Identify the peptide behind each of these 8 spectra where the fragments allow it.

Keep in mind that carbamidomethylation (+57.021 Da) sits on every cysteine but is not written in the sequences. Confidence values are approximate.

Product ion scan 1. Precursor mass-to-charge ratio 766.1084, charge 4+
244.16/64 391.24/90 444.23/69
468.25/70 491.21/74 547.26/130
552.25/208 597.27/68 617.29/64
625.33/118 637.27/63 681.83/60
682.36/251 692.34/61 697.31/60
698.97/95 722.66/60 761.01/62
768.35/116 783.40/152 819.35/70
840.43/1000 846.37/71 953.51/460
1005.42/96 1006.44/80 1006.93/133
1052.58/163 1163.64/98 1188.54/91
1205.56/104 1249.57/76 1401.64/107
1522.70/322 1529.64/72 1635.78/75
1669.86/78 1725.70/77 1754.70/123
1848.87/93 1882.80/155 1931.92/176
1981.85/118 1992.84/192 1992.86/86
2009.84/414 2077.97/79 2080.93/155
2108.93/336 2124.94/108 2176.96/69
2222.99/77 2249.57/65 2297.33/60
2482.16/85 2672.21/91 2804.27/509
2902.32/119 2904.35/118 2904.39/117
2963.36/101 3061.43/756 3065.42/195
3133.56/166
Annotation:
840.43: y8
3061.43: parent
2804.27: y23
953.51: y9
2009.84: b16
2108.93: b17
682.36: y6
1992.84: b16-NH3
1052.58: y10
2080.93: a17
783.40: y7
1981.85: a16
625.33: y5
1005.42: b16 2+
391.24: y3
2077.97: y18
1669.86: y15
468.25: y9-H2O 2+
444.23: b4
244.16: y2
692.34: b6-NH3
Best hit: GTVWHKDCFTCSNCKQVIGTGSFFPK - probable
Modifications: only the fixed ones | Matched intensity: 54% | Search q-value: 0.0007 | Precursor neutral mass: 3060.404 Da | Order taken from the database: G1-V3, H5-C8, F9-C11, S12-Q16, S22-F23, P25-K26

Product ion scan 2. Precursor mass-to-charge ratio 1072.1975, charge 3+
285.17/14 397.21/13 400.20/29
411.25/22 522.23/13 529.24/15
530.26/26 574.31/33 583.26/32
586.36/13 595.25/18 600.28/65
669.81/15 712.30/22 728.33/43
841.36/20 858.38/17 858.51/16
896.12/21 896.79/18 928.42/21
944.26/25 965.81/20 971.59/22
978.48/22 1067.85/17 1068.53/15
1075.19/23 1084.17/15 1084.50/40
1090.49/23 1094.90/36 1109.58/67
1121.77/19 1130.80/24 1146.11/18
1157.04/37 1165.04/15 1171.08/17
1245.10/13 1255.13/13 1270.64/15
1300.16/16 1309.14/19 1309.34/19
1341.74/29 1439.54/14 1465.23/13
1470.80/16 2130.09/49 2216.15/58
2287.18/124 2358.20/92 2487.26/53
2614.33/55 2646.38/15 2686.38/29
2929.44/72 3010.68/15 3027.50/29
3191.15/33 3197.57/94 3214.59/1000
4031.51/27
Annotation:
3214.59: parent
2287.18: y20
2358.20: y21
2929.44: y26
600.28: b5
2216.15: y19
2487.26: y22
728.33: b6
574.31: y4
583.26: b5-NH3
1341.74: y11
2686.38: y24
400.20: b3
411.25: y3
928.42: b8
1171.08: y21-NH3 2+
529.24: b4
1465.23: y26 2+
Best hit: WVNEAQEAASSDNIMVQYHALGLLYHVR - probable
Modifications: none | Matched intensity: 61% | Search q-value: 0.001 | Precursor neutral mass: 3213.571 Da | Order taken from the database: W1-V2, S10-Q17, Y18-L24, H26-R28

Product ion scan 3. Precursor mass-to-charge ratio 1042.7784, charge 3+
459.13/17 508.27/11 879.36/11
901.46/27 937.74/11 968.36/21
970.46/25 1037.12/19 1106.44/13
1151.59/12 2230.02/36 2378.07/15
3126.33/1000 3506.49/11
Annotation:
3126.33: parent
2230.02: y19
901.46: y7
968.36: b9
1037.12: parent-NH3 3+
459.13: b5-H2O
Best hit: GDGSCLCFAGYTGPHCDQELPVCQELR - uncertain
Precursor neutral mass: 3125.313 Da

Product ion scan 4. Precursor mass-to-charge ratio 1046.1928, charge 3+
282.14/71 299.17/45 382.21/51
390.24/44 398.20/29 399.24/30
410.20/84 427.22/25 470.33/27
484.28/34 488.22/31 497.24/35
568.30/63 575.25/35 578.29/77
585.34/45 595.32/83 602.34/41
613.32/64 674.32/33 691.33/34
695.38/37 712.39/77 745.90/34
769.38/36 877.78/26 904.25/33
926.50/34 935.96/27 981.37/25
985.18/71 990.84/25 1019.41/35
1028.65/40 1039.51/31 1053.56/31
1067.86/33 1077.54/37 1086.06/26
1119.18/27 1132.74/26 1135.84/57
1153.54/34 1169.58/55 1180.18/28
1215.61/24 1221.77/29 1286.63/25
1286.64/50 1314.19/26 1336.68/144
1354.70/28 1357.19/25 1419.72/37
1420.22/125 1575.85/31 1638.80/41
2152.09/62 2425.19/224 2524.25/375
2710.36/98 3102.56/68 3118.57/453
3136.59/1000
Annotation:
3136.59: parent
2524.25: y21
2425.19: y20
1336.68: y10
2710.36: y23
410.20: b5-NH3
595.32: b7-H2O
712.39: b8
613.32: b7
2152.09: y18
1169.58: y19 2+
1286.64: b13
585.34: a7
299.17: b3
1638.80: y13
602.34: y5
695.38: b8-NH3
1419.72: y25 2+
497.24: b6-NH3
1053.56: y8
Best hit: QGLGASVVSWSDVIVACAPWQHWNVLEK - probable
Modifications: only the fixed ones | Matched intensity: 56% | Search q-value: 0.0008 | Precursor neutral mass: 3135.557 Da | Order taken from the database: Q1-L3, G4-A5, S6-V7, S11-V13, I14-V15, A16-A18, P19-W20, Q21-W23, N24-K28

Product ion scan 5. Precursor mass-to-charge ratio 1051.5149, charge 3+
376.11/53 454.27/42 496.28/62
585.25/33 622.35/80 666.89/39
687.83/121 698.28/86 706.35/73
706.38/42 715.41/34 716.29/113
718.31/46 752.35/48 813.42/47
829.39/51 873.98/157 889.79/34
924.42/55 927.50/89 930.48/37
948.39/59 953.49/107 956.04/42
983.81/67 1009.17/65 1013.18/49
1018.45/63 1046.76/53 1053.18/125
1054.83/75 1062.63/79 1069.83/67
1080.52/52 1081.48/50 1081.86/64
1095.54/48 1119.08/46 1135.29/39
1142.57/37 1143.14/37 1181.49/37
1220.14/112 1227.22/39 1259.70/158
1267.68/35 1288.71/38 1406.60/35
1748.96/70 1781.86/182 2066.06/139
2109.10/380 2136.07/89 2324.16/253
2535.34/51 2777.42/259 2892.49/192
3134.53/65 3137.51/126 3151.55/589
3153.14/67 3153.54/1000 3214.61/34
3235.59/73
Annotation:
2777.42: y27
2324.16: y22
2892.49: y28
1259.70: y11
873.98: y16 2+
716.29: b7
2136.07: y20
698.28: b7-H2O
622.35: y5
376.11: b3
829.39: b8
1119.08: y21 2+
454.27: int. PGSVL
1406.60: b14
715.41: y13 2+
Best hit: MEDPGSVLSTACGTPGYVAPEVLAQKPYSK - probable
Modifications: only the fixed ones | Matched intensity: 25% | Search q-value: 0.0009 | Precursor neutral mass: 3151.523 Da | Order taken from the database: M1-E2, P4-V7, A11-T14, P15-Y17, V18-A19, P20-Q25, K26-K30

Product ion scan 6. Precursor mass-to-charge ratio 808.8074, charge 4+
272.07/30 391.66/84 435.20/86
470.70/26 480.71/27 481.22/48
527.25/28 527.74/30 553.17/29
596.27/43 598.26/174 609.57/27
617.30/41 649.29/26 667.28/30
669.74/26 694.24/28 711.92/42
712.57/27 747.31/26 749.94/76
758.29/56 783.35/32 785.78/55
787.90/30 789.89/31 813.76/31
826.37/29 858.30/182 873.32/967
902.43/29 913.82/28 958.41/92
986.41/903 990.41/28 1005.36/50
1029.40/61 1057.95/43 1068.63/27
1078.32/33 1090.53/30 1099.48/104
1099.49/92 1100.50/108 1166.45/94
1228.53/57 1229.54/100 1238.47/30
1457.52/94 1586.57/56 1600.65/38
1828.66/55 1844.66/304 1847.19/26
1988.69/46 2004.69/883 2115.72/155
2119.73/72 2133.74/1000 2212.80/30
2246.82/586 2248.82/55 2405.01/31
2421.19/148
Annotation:
2133.74: y17
873.32: b6
986.41: b7
2004.69: y16
2246.82: y18
1844.66: y15
858.30: y14 2+
598.26: b4
2115.72: y17-H2O
1457.52: y12
1166.45: y10
958.41: a7
1099.49: b8
435.20: b3
1029.40: y9
1228.53: b9
1586.57: y13
758.29: b5
596.27: y5
711.92: y17 3+
913.82: y15-H2O 2+
Best hit: RYDYCDILECEEECMHCSGENYDGK - secure
Modifications: only the fixed ones | Matched intensity: 76% | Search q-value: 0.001 | Precursor neutral mass: 3231.200 Da | Order taken from the database: R1-D3, C14-M15, C17-E20, N21-K25

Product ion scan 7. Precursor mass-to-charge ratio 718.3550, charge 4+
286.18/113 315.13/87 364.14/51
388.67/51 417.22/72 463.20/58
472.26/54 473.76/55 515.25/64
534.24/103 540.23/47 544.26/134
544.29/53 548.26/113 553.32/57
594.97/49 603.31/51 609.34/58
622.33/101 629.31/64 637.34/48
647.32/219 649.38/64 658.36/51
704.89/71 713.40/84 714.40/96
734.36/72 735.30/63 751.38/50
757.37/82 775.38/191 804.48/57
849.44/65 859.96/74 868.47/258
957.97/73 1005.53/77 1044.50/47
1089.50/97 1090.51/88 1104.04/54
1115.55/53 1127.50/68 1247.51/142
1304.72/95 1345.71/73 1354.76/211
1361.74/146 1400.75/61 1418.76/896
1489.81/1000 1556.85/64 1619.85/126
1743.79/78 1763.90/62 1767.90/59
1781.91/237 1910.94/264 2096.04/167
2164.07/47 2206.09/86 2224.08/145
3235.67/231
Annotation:
1489.81: y14
1418.76: y13
1910.94: y17
868.47: y7
1781.91: y16
647.32: b6
1354.76: y13-CH4SO
775.38: b7
2096.04: y19
1361.74: y12
2224.08: y20
286.18: b3
548.26: b5
1089.50: b10
1304.72: y11
315.13: int. GQE
2206.09: y20-H2O
757.37: b7-H2O
1005.53: y8
417.22: b4
629.31: b6-H2O
1763.90: y16-H2O
1400.75: y13-H2O
609.34: y10 2+
1104.04: y20-NH3 2+
544.29: y4
Best hit: LATMMVQGQEYEAGGSVIHPLNLHM(ox)K - secure
Modifications: oxidation on M25 | Matched intensity: 63% | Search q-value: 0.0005 | Precursor neutral mass: 2869.391 Da | Order taken from the database: L1-T3, G8-Q9, Y11-E12, V17-I18, P20-N22, L23-K26

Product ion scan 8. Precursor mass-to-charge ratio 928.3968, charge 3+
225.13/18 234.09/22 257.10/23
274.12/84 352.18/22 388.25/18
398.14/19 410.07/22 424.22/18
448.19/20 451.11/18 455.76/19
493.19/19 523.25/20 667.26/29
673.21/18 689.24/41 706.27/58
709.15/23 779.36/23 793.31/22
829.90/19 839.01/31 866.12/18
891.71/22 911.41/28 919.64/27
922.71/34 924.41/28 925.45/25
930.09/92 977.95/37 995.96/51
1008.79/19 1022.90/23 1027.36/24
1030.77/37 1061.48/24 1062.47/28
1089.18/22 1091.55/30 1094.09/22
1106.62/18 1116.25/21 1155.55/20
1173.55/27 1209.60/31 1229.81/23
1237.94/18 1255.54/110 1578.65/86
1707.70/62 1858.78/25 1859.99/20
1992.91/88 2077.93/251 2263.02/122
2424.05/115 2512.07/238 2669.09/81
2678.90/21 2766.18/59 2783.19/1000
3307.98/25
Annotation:
2783.19: parent
2077.93: y17
2263.02: y19
1255.54: y21 2+
1578.65: y12
274.12: b2
1707.70: y13
706.27: b6
995.96: y16 2+
689.24: b6-NH3
922.71: parent-NH3 3+
1173.55: y9
793.31: b7
1155.55: y9-H2O
388.25: y3
Best hit: ICSCGQSGLLENCMEMHCIDLQK - probable
Modifications: only the fixed ones | Matched intensity: 54% | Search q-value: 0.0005 | Precursor neutral mass: 2782.169 Da | Order taken from the database: I1-C2, S3-C4, G5-Q6, G8-L10, N12-M14, E15-D20, L21-K23

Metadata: In terms of species, the sample is from Homo sapiens. The proteins underwent trypsin digestion. Spectra from timsTOF Pro. Note that fragments of known charge are reported as if singly charged.